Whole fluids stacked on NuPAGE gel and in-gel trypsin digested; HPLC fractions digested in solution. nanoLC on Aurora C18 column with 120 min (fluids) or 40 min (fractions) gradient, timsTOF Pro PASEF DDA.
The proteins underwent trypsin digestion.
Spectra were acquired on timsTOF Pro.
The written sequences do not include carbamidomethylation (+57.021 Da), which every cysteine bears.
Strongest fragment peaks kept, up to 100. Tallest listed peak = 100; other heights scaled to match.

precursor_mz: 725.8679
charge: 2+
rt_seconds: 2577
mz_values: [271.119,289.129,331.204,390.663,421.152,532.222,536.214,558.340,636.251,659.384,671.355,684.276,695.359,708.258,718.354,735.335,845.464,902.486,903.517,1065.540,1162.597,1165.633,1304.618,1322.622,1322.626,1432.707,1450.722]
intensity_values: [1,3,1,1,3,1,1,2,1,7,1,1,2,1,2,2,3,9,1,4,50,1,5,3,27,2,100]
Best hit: KCPYGWTNLGVR
How sure: secure, 99%
Modifications: only the fixed ones | Elemental formula: C65H99N19O17S | Calculated monoisotopic mass: 1449.7187 Da | Share of listed intensity explained: 91% | Order not fixed by the main ion series: N8-L9, G10-R12
What each peak is: 271.119 b2-H2O+ | 289.129 b2+ | 331.204 y3+ | 421.152 int CPY | 532.222 b4-NH3+ | 558.340 y5+ | 659.384 y6+ | 845.464 y7+ | 902.486 y8+ | 1065.540 y9+ | 1162.597 y10+ | 1304.618 y11-H2O+ | 1322.626 y11+ | 1450.722 p+